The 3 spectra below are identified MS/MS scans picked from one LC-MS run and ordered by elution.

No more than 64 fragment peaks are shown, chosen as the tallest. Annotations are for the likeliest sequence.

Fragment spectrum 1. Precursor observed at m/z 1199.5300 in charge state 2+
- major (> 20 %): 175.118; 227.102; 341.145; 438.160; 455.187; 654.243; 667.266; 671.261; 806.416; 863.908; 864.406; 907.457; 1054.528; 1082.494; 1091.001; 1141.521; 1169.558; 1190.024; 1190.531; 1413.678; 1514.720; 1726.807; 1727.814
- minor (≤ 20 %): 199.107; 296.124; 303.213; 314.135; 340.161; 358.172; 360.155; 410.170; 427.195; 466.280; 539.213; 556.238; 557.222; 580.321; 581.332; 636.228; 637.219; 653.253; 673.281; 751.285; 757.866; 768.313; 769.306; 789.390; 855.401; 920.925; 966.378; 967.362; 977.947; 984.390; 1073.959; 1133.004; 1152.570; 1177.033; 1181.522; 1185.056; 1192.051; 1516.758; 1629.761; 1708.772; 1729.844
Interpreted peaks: 806.416 (y6) | 1413.678 (y11) | 455.187 (int(PENN)) | 1054.528 (y8) | 1091.001 (y18^2) | 1727.814 (y14 isotope) | 1726.807 (y14) | 1190.531 (precursor-NH3^2) | 341.145 (int(PEN)) | 175.118 (y1) | 1514.720 (y12) | 671.261 (b6) | 227.102 (int(PE)) | 1141.521 (y19^2) | 667.266 (int(PENNPD)) | 654.243 (b6-NH3) | 864.406 (y14^2 isotope) | 907.457 (y7) | 1082.494 (y18-NH3^2) | 1190.024 (precursor-H2O^2) | 1169.558 (y9) | 863.908 (y14^2) | 653.253 (b6-H2O) | 314.135 (b3) | 199.107 (int(TP)) | 580.321 (y4) | 967.362 (b9-NH3) | 977.947 (y16^2) | 768.313 (b7) | 984.390 (b9) | 920.925 (y15^2) | 296.124 (b3-H2O) | 303.213 (y2) | 673.281 (int(PDTPFD)) | 751.285 (b7-NH3) | 757.866 (y12^2) | 360.155 (int(PFD)) | 466.280 (y3) | 1629.761 (y13) | 539.213 (b5-H2O) | 966.378 (b9-H2O) | 855.401 (y14-NH3^2) | 557.222 (b5) | 1708.772 (y14-H2O) | 1133.004 (y19-NH3^2) | 410.170 (int(FDF)) | 789.390 (y6-NH3)
Ranked matches:
1. DTPENNPDTPFDFTPENYKR as its M+1 isotope: 0.90

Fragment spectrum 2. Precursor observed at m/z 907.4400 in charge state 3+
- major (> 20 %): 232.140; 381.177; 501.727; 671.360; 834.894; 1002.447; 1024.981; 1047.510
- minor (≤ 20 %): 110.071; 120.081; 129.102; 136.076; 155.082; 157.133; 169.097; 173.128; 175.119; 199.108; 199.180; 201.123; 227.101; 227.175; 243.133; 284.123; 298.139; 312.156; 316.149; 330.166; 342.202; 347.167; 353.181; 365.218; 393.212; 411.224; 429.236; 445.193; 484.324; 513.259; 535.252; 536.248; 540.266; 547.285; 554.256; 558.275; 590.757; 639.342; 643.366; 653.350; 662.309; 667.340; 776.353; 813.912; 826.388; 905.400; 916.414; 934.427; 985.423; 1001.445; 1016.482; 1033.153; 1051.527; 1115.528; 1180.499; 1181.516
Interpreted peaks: 1002.447 (y9) | 1024.981 (y20^2) | 381.177 (int(EPPG)) | 232.140 (y2) | 501.727 (y9^2) | 834.894 (y16^2) | 671.360 (b6) | 558.275 (y10^2) | 776.353 (y7) | 547.285 (y5) | 1051.527 (b10) | 298.139 (int(LDS-H2O)) | 175.119 (y1) | 429.236 (b4) | 201.123 (int(SL)) | 199.180 (a2) | 653.350 (b6-H2O) | 554.256 (int(PGPSTN)) | 316.149 (int(LDS)) | 342.202 (b3) | 411.224 (b4-H2O) | 227.175 (b2) | 535.252 (int(PPGEPG)) | 243.133 (int(LE)) | 1115.528 (y10) | 445.193 (int(DSLE)) | 284.123 (int(PGE)) | 330.166 (int(SLE)) | 155.082 (int(PG)) | 199.108 (int(EP-CO)) | 347.167 (y3) | 643.366 (a6) | 173.128 (int(SL-CO)) | 826.388 (y16-NH3^2) | 312.156 (int(SLE-H2O)) | 227.101 (int(EP)) | 905.400 (y8) | 662.309 (y6) | 985.423 (y9-NH3)
Ranked matches:
1. LLDSLEPPGEPGPSTNIPENDTVDGR as its M+1 isotope: 0.90

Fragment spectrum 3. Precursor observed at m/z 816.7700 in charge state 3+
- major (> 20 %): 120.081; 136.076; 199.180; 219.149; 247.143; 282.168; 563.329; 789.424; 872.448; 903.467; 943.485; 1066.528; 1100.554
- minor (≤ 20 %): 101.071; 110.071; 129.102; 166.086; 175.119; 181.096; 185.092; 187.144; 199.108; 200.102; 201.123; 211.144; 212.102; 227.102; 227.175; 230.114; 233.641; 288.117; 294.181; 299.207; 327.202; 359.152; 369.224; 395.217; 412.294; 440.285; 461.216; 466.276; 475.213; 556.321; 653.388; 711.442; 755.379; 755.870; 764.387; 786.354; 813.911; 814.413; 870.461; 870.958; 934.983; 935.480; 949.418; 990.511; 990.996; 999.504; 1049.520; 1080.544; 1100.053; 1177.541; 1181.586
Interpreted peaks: 563.329 (y5) | 789.424 (y7) | 282.168 (y5^2) | 136.076 (imm(Y)) | 903.467 (y8) | 199.180 (a2) | 1066.528 (y9) | 466.276 (y4) | 175.119 (y1) | 327.202 (int(LGGV)) | 440.285 (b5) | 227.102 (int(PE)) | 369.224 (y3) | 227.175 (b2) | 395.217 (y7^2) | 200.102 (int(AQ)) | 199.108 (int(PE-CO)) | 711.442 (b8) | 201.123 (int(IS)) | 212.102 (int(NP)) | 101.071 (imm(Q)) | 288.117 (int(SEA)) | 233.641 (y4^2)
Ranked matches:
1. ILGGVISAISEAAAQYNPEPPPPR as its M+1 isotope: 0.90

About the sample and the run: Sample species: Homo sapiens. Conditions of this sample: material: prostate tissue, FFPE radical prostatectomy; method: Super-SILAC spike-in standard, Q Exactive; extract: whole cell protein extract, FASP digest, SAX fractionation. The peptides come from proteins digested with trypsin. Fragmentation by HCD.